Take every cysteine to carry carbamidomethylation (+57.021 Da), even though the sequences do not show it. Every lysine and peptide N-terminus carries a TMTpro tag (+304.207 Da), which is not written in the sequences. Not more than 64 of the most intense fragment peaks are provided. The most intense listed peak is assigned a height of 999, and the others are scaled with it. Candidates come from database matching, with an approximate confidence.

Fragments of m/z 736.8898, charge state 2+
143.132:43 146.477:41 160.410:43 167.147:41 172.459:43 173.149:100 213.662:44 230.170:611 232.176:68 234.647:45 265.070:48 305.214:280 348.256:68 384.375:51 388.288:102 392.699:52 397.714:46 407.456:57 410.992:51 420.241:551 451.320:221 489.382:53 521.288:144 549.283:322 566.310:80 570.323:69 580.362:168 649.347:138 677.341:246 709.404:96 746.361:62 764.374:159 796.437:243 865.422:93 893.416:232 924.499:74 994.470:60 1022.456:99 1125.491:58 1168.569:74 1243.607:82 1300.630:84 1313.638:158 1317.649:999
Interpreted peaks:
305.214	intact tag
420.241	b1
451.320	y1
521.288	a2
549.283	b2
580.362	y2
649.347	a3
677.341	b3
709.404	y3
746.361	b4-H2O
764.374	b4
796.437	y4
865.422	a5
893.416	b5
924.499	y5
994.470	a6
1022.456	b6
Candidates:
#1 DEQSEEK [99%]
PTMs: only the fixed ones; Monoisotopic mass: 1471.7651 Da; Mass error: -0.1 ppm; Cleavages seen: 6 of 6; Neutral mass: 1471.765 Da; Residues whose order the peaks leave open: none

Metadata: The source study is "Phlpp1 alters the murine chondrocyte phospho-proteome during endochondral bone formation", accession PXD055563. The sample material stems from Mus musculus. Sample conditions: material: chondrocytes; extract: total protein (unenriched); fraction: 08. Protease: trypsin. Which instrument? Orbitrap Fusion Lumos.